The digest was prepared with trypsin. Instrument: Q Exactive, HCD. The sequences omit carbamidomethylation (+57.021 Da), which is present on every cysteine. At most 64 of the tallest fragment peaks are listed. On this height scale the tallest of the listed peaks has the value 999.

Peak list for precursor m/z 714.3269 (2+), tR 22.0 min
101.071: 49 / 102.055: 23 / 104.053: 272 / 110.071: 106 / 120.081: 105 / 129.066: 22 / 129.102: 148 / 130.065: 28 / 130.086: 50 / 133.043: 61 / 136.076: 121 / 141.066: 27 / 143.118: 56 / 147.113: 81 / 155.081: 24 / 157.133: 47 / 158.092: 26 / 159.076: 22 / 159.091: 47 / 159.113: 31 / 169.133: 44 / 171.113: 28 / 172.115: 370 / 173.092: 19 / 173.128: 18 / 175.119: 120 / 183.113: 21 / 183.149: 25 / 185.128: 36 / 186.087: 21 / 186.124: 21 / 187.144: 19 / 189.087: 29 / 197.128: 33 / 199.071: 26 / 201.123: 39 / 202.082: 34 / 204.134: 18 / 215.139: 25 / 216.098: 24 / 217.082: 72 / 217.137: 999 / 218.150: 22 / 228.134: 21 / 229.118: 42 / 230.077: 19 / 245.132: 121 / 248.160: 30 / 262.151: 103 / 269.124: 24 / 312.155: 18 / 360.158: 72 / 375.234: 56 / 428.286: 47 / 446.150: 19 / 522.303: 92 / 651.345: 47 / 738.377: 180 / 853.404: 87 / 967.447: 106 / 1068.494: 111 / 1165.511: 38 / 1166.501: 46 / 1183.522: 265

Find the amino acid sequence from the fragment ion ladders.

The precursor is at m/z 714.3269, its charge is 2+, and its neutral mass is 1426.639 Da.

In the y series, reading runs from the C-terminus and begins at water plus a proton (19.018):
y1 175.119: +156.101 = R
y2 262.151: +87.032 = S
y3 375.234: +113.083 = L/I
y4 522.303: +147.069 = F
y5 651.345: +129.042 = E
y6 738.377: +87.032 = S
y7 853.404: +115.027 = D
y8 967.447: +114.043 = N
y9 1068.494: +101.047 = T
y10 1183.522: +115.028 = D
From the final y ion to the full peptide (MH+): 244.12 = maybe F + P, or L/I + M; order not shown

Reading from the N-terminal end, the b series starts at a proton (1.007):
b2 245.132: +244.125 = maybe F + P, or L/I + M; order not shown
b3 360.158: +115.026 = D
b ion 1166.501: +806.343 = residues not identified by this step
Last b ion to whole peptide (MH+, less water): 243.13 = maybe D + K, or R + S; order not shown

What the steps support is (244.125 Da)DTNDSEFLSR; they leave the rest open. Leu and Ile weigh the same, so both are written L.

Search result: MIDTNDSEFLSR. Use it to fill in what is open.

MI accounts for the 244.125 gap (calc. 244.125).
Its calculated mass is 1426.640 Da, and the precursor gives 1426.639.

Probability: 0.99
Fragment assignments:
| m/z | ion |
|---|---|
| 175.12 | y1 |
| 262.15 | y2 |
| 375.23 | y3 |
| 522.30 | y4 |
| 651.35 | y5 |
| 738.38 | y6 |
| 853.40 | y7 |
| 967.45 | y8 |
| 1068.49 | y9 |
| 1183.52 | y10 |
| 245.13 | b2 |
| 360.16 | b3 |
| 1166.50 | b10 |
| 158.09 | y1-NH3 |
| 1165.51 | y10-H2O |
| 217.14 | a2 |
| 173.13 | LS-CO internal |
| 183.11 | LS-H2O internal |
| 189.09 | DT-CO internal |
| 199.07 | DT-H2O internal |
| 201.12 | LS internal |
| 202.08 | ND-CO internal |
| 216.10 | TN internal |
| 217.08 | DT internal |
| 229.12 | ID internal |
| 230.08 | ND internal |
| 446.15 | DTND internal |
| 102.06 | imm E |
| 104.05 | imm M |
| 120.08 | imm F |